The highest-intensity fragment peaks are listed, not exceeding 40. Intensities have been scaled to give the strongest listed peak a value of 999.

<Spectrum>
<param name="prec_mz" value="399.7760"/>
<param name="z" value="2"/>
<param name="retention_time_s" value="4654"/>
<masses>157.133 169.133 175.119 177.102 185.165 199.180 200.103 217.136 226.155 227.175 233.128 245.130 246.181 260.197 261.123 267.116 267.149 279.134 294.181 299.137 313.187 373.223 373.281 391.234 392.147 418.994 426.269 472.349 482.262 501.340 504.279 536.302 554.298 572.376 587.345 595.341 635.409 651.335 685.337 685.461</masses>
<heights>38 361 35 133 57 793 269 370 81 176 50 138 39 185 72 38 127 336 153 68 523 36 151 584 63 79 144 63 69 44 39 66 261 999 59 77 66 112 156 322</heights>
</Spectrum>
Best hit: LIAQLIK
Probability: 98%
Modified residues: none
Elemental formula: C38H71N9O9
Monoisotopic mass: 797.5375 Da
Precursor error: -0.0 ppm
Source protein: Phosphoenolpyruvate synthase (ppsA, O67899)
Position in protein: 791-797
Neutral mass: 797.537 Da
Stretches of unproven order: I6-K7
Peak assignments:
| m/z | ion |
|---|---|
| 199.180 | a2 |
| 227.175 | b2 |
| 260.197 | y2 |
| 313.187 | int. IAQ |
| 373.281 | y3 |
| 426.269 | b4 |
| 501.340 | y4 |
| 572.376 | y5 |
| 635.409 | b6-NH3 |
| 685.461 | y6 |

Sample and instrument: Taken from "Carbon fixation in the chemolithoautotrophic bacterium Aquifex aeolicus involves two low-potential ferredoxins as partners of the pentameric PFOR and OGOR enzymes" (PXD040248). Species: Aquifex aeolicus. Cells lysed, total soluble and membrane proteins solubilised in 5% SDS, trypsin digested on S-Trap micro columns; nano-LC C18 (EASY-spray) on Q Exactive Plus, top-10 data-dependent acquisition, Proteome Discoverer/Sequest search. For digestion, trypsin was used. The fragmentation method was HCD.